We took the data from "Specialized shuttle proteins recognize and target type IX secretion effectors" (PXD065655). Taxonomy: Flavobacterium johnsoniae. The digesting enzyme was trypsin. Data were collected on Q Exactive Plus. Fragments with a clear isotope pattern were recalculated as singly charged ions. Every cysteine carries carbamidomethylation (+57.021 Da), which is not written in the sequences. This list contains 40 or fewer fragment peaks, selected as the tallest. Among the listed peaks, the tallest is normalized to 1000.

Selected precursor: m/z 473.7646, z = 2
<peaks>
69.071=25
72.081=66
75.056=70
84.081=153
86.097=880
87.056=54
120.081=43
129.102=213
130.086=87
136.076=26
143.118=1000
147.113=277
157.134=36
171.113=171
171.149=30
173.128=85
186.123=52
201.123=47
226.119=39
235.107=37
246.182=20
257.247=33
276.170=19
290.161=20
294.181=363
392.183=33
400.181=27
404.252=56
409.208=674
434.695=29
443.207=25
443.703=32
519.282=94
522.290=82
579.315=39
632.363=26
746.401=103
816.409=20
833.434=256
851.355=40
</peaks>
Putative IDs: {"ISNLDGTVK": "99%"}
Monoisotopic mass: 945.5131 Da; Error: +1.6 ppm; Bonds covered: 7 of 8; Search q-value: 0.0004; Protein's organism: Flavobacterium johnsoniae
Peak annotations: V immonium (72.081), K-NH3 immonium (84.081), L/I immonium (86.097), N immonium (87.056), y1-H2O (129.102), y1-NH3 (130.086), y1 (147.113), a2 (173.128), b2 (201.123), y2 (246.182), internal NLDG (400.181), y4 (404.252), y5 (519.282), y6 (632.363), y7 (746.401), y8-NH3 (816.409), y8 (833.434)